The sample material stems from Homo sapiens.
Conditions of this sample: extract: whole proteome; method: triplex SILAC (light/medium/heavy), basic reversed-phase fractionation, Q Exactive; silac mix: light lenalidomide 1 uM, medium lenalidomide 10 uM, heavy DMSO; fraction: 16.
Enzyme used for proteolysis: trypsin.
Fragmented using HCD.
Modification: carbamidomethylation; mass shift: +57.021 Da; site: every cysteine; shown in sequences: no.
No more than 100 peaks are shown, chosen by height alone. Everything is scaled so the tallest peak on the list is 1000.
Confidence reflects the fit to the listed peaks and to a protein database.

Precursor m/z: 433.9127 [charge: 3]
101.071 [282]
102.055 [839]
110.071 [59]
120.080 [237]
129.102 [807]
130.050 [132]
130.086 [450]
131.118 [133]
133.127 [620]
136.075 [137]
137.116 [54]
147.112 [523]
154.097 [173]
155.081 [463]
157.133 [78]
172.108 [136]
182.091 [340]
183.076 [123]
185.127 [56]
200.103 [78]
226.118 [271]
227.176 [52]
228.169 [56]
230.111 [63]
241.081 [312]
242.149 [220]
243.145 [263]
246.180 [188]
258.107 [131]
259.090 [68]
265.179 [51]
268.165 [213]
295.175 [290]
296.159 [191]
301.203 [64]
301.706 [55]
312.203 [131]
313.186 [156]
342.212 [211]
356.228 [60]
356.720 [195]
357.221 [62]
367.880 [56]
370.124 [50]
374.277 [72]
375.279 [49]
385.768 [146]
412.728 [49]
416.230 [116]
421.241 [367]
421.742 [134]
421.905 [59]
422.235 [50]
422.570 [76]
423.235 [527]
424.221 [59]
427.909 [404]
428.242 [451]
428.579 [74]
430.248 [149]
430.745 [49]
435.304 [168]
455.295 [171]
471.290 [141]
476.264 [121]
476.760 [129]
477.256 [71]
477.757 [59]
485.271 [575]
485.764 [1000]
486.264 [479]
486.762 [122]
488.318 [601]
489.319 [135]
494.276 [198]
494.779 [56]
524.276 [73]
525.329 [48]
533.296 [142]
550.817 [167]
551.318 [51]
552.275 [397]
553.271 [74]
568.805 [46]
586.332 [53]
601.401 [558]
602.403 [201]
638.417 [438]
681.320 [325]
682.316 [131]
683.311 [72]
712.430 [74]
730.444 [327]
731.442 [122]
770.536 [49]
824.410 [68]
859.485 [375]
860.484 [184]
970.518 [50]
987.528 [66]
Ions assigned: 101.071 a1+ | 102.055 E immonium | 129.102 y1-H2O+ | 130.086 y1-NH3+ | 147.112 y1+ | 157.133 int. AI-CO | 172.108 a2+ | 182.091 b2-H2O+ | 183.076 b2-NH3+ | 185.127 int. AI | 200.103 b2+ | 228.169 y2-H2O+ | 230.111 int. QE-CO | 241.081 int. EE-H2O | 242.149 int. IQ | 243.145 int. NK | 246.180 y2+ | 258.107 int. QE | 259.090 int. EE | 295.175 b3-H2O+ | 296.159 b3-NH3+ | 301.203 y5++ | 313.186 b3+ | 342.212 int. NKV | 356.228 int. LNK | 356.720 y6-H2O++ | 357.221 y6-H2O++ M+1 | 374.277 y3+ | 421.241 y7-H2O++ | 421.742 y7-H2O++ M+1 | 423.235 b4-H2O+ | 424.221 b4-NH3+ | 427.909 precursor-H2O+++ | 428.242 precursor-H2O+++ M+1 | 428.579 precursor-H2O+++ M+2 | 430.248 y7++ | 455.295 int. LNKV | 471.290 y4-NH3+ | 485.271 y8-H2O++ | 485.764 y8-NH3++ | 486.264 y8-NH3++ M+1 | 486.762 y8-NH3++ M+2 | 488.318 y4+ | 489.319 y4+ M+1 | 494.276 y8++ | 494.779 y8++ M+1 | 550.817 y9++ | 551.318 y9++ M+1 | 552.275 b5-H2O+ | 568.805 b10-NH3++ | 586.332 y10++ | 601.401 y5+ | 602.403 y5+ M+1 | 681.320 b6-H2O+ | 712.430 y6-H2O+ | 730.444 y6+ | 731.442 y6+ M+1 | 859.485 y7+ | 860.484 y7+ M+1 | 970.518 y8-NH3+
Top hit: QAIQEELNKVK
Probability correct: 0.99
Theoretical neutral mass: 1298.7194 Da
Precursor mass error: -2.4 ppm
Matched intensity: 74%
Bond coverage: 10 of 10
Protein: Serine/threonine-protein kinase MRCK alpha (CDC42BPA, Q5VT25)
Residues: 894-904